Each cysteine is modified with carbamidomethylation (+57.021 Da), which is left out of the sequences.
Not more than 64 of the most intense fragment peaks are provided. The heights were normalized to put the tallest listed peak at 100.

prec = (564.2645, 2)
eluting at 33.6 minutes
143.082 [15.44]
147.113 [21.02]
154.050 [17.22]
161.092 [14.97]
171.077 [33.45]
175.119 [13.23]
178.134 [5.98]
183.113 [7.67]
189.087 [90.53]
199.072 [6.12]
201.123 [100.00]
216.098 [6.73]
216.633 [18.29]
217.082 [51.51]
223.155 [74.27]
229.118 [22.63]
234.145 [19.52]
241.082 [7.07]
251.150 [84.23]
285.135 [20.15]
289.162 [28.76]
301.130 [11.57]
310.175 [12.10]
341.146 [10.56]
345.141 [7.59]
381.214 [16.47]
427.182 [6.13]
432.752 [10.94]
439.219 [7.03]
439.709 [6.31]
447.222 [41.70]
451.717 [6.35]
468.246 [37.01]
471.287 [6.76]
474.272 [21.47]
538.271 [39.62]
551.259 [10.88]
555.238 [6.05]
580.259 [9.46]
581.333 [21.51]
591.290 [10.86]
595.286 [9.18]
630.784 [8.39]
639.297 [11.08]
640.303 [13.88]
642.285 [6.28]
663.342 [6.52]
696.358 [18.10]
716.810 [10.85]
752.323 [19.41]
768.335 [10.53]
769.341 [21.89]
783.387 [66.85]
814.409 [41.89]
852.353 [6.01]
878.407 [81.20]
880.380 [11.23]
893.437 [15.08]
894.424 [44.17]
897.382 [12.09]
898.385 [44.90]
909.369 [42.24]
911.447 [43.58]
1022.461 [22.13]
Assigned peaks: y1+ at 147.113; y2+ at 234.145; y3+ at 381.214; y4+ at 468.246; y5+ at 581.333; y6+ at 696.358; y7+ at 783.387; y8+ at 911.447; b2+ at 217.082; b3+ at 345.141; y8-H2O+ at 893.437; y8-NH3+ at 894.424; y8-H2O++ at 447.222; b2-H2O+ at 199.072; a2+ at 189.087
Candidate: SEQSDLSFSK (99%)
Theoretical neutral mass: 1126.5142 Da | Precursor mass error: +0.2 ppm | Cleavages seen: 8 of 9 | Neutral mass: 1126.514 Da | Residues the ladder does not order: S1-E2

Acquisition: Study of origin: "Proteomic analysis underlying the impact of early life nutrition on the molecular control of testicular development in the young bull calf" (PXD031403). Species of origin: Bos taurus. Sample conditions: material: testes parenchyma. Protease for the digest: trypsin. The mass spectrometer used was Q Exactive, with HCD as the fragmentation method.